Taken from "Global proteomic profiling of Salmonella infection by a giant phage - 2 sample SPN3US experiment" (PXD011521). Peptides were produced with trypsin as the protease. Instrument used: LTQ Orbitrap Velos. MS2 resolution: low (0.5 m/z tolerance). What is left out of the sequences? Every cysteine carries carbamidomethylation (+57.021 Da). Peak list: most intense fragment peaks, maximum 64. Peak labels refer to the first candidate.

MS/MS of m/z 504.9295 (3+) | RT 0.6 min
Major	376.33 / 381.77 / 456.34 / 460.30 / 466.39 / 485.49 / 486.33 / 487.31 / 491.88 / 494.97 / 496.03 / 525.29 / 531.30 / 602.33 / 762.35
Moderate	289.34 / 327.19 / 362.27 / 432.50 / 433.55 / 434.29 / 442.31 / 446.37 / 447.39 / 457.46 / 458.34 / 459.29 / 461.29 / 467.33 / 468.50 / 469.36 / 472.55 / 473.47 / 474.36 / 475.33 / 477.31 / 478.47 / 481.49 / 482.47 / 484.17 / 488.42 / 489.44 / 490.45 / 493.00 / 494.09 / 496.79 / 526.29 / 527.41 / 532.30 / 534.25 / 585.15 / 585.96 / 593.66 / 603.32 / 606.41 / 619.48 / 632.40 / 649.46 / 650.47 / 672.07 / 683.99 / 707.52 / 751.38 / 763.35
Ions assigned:
327.19 → b(3)
376.33 → b(7)++
381.77 → y(7)++
446.37 → y(8)++
456.34 → b(8)++
460.30 → y(4)
461.29 → y(4) iso1
491.88 → b(9)++
494.97 → y(9)++
525.29 → b(5)
526.29 → b(5) iso1
527.41 → b(10)++
531.30 → y(5)
532.30 → y(5) iso1
602.33 → y(6)
603.32 → y(6) iso1
619.48 → b(12)++
672.07 → y(12)++
683.99 → b(13)++
707.52 → y(13)++
751.38 → b(7)
762.35 → y(7)
763.35 → y(7) iso1
Candidate: VARPTPECAAALEK
Match probability: 0.99
Explained intensity: 48%; Measured neutral mass: 1511.767 Da; Stretches of unproven order: P4-T5, A11-L12